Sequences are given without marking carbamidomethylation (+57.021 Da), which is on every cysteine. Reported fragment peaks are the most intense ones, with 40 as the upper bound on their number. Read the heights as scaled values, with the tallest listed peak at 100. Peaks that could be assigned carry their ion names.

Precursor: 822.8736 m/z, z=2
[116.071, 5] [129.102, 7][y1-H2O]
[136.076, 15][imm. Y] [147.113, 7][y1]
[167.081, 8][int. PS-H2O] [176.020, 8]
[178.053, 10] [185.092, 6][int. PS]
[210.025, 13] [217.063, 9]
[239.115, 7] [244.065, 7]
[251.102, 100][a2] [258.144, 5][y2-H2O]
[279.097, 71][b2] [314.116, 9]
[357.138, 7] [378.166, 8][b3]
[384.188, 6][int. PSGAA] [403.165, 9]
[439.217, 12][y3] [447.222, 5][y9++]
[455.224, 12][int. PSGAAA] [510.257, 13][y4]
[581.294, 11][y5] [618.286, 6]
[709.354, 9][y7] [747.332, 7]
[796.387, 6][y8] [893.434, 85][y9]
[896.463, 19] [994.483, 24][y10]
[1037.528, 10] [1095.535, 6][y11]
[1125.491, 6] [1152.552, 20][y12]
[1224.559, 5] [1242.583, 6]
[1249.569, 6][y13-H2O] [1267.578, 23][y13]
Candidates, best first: {"DYVDGTTPSGAAAYEK": 0.99}
PTMs: none
Molecular formula: C71H105N17O28
Calculated monoisotopic mass: 1643.7315 Da
Mass error: +0.7 ppm
Intensity explained: 76%
Observed mass: 1643.733 Da
Residues whose order the peaks leave open: D1-Y2, G10-A11, Y14-E15

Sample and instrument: Proteins co-extracted from frozen feces (Qiagen AllPrep, APP buffer precipitation); 1 µg run into one SDS gel band, in-gel reduction, alkylation and trypsin digestion; nanoLC-MS/MS with a 120 min gradient on a Q Exactive HF, data-dependent top-10. Recorded for this sample: organism: human gut metagenome; material: feces; clinical group: healthy; extract: protein fraction from sequential DNA/RNA/protein extraction, in-gel tryptic digest. Proteolytic enzyme: trypsin. MS used: Q Exactive HF.